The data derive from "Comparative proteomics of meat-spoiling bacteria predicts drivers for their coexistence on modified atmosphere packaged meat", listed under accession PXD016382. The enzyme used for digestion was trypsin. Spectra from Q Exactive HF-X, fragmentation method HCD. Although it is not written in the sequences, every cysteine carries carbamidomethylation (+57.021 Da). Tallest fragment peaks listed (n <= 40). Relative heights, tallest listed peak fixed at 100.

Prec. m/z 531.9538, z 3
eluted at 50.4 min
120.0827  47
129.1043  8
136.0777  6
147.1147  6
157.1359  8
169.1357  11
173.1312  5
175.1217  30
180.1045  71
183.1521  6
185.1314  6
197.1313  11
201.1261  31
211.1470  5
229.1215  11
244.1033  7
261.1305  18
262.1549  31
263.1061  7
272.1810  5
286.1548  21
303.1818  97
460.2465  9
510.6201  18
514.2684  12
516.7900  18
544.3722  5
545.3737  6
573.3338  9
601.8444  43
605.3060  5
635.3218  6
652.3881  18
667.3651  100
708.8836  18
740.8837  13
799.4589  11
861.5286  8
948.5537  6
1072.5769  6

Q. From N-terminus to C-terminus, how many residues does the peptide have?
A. 14 residues.

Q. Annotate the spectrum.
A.
ion	m/z
Imm-F	120.0827
int(LA-CO)	157.1359
y_1+	175.1217
int(LA)	185.1314
b_2-CH4SO+	197.1313
b_2+	261.1305
y_2+	262.1549
y_8++	460.2465
precursor-CH4SO+++	510.6201
y_9++	516.7900
y_10++	573.3338
y_11++	601.8444
y_5+	635.3218
y_12++	667.3651
y_13-CH4SO++	708.8836
y_13++	740.8837

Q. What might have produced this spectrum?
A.
1. LM(ox)MGILAGRPFESR | secure

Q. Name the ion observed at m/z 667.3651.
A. The peak at m/z 667.3651 comes from y_12++, that is, the last 12 residues (MGILAGRPFESR), charge 2+.

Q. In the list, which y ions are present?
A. y1, y2, y5, y8, y9, y10, y11, y12 and y13.